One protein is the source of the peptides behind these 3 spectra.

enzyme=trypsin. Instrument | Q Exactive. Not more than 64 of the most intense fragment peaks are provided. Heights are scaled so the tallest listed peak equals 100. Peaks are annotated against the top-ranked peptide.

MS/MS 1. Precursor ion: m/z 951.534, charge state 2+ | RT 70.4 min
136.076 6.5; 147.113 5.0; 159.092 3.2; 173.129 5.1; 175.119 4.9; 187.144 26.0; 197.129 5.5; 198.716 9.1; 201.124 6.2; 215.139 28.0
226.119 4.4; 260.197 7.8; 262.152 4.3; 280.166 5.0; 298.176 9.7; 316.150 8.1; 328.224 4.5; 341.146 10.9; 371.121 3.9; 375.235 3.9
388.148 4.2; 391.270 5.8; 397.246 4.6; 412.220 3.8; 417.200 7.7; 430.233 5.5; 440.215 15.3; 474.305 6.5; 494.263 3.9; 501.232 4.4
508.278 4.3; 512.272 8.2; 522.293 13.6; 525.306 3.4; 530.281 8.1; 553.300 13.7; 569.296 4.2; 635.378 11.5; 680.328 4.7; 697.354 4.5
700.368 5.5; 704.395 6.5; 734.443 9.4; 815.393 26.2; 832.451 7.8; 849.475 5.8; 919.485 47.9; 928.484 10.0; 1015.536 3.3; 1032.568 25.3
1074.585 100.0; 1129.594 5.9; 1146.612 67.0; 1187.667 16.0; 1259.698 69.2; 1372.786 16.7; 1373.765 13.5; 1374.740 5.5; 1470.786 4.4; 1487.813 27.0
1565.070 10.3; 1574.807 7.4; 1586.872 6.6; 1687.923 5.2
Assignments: 175.119 (y1 +R); 262.152 (y2 +S); 375.235 (y3 +L); 474.305 (y4 +V); 704.395 (y6 +TE); 832.451 (y7 +Q); 919.485 (y8 +S); 1032.568 (y9 +L); 1146.612 (y10 +N); 1259.698 (y11 +L); 1372.786 (y12 +I); 1487.813 (y13 +D); 1586.872 (y14 +V); 1687.923 (y15 +T); 215.139 (b2 +IT); 530.281 (b5 +TVD); 1015.536 (y9-NH3); 508.278 (y9-NH3 2+); 1129.594 (y10-NH3); 1470.786 (y13-NH3); 197.129 (b2-H2O); 298.176 (b3-H2O); 397.246 (b4-H2O); 512.272 (b5-H2O); 187.144 (a2); 173.129 (internal TV-CO); 201.124 (internal TV); 316.150 (internal TVD); 417.200 (internal TTVD); 430.233 (internal LSQT)
Peptide call: ITTVDILNLSQTEVLSR (prob. 99%)
Probably mixed in: TLISNGEIPQDVIFDIK, charge 2, m/z 951.52; its peaks: 147.113 (y1); 260.197 (y2); 328.224 (b3); 522.293 (y4); 635.378 (y5); 734.443 (y6); 849.475 (y7); 1074.585 (y9); 1187.667 (y10); 1574.807 (y14)

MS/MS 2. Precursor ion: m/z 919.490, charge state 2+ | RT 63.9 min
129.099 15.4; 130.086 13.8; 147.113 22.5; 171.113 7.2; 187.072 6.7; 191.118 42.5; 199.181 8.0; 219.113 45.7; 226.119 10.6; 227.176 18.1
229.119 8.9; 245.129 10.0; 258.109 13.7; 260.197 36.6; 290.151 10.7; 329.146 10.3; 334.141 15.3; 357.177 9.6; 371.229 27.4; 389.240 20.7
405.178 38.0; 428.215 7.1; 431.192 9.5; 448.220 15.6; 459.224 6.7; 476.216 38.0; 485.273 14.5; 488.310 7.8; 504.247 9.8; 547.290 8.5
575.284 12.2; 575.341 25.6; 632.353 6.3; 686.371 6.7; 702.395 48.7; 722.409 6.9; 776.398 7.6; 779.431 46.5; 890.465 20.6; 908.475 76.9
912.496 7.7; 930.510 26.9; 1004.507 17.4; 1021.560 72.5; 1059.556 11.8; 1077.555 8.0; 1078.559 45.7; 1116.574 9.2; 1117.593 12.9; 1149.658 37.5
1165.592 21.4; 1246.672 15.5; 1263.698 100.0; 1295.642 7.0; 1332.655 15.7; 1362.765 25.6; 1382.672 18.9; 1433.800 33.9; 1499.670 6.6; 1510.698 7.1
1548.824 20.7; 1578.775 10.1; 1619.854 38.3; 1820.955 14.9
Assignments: 147.113 (y1 +K); 260.197 (y2 +L); 389.240 (y3 +E); 488.310 (y4 +V); 575.341 (y5 +S); 722.409 (y6 +F); 779.431 (y7 +G); 908.475 (y8 +E); 1021.560 (y9 +I); 1149.658 (y10 +K); 1263.698 (y11 +N); 632.353 (y11 2+); 1362.765 (y12 +V); 1433.800 (y13 +A); 1548.824 (y14 +D); 1619.854 (y15 +A); 219.113 (b2 +AF); 290.151 (b3 +A); 405.178 (b4 +D); 476.216 (b5 +A); 575.284 (b6 +V); 930.510 (b9 +NKI); 1059.556 (b10 +E); 1116.574 (b11 +G); 1578.775 (b15); 130.086 (y1-NH3); 371.229 (y3-H2O); 890.465 (y8-H2O); 1246.672 (y11-NH3); 912.496 (b9-H2O); 1332.655 (b13-H2O); 191.118 (a2); 448.220 (a5); 547.290 (a6); 171.113 (internal AV); 187.072 (internal AD); 229.119 (internal VE); 258.109 (internal ADA); 334.141 (internal FAD); 357.177 (internal ADAV); 485.273 (internal NKIE)
Peptide call: AFADAVNKIEGFSVELK (prob. 99%)

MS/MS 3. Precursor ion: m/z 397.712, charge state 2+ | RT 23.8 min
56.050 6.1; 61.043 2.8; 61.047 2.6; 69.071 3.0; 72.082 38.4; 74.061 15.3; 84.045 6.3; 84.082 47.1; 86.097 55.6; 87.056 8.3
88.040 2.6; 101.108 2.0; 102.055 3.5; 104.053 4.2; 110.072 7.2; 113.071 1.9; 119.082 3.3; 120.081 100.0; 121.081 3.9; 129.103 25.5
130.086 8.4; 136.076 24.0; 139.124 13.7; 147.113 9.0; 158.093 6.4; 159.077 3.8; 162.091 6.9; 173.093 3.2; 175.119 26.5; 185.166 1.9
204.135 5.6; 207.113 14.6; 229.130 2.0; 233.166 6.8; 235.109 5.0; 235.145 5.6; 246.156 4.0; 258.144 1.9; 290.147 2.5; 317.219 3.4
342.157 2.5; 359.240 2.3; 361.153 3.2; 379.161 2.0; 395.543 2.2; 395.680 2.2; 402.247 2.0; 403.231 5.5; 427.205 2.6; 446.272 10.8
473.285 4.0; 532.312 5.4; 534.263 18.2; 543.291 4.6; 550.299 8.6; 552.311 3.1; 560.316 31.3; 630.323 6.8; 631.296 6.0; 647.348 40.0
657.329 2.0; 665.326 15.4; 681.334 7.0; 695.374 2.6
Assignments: 175.119 (y1 +R); 246.156 (y2 +A); 359.240 (y3 +L); 446.272 (y4 +S); 560.316 (y5 +N); 647.348 (y6 +S); 235.109 (b2 +FS); 158.093 (y1-NH3); 229.130 (y2-NH3); 543.291 (y5-NH3); 630.323 (y6-NH3); 207.113 (a2); 86.097 (imm L/I); 87.056 (imm N); 120.081 (imm F)
Peptide call: FSNSLAR (prob. 99%)

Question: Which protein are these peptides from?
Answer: Protein-export membrane protein SecF (secF, A0A0B7GZZ2, Treponema phagedenis).

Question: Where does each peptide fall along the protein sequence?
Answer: AFADAVNKIEGFSVELK (100-116), FSNSLAR (226-232), ITTVDILNLSQTEVLSR (319-335).

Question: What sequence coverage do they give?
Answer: Sequence coverage: 41/410 residues, 10%.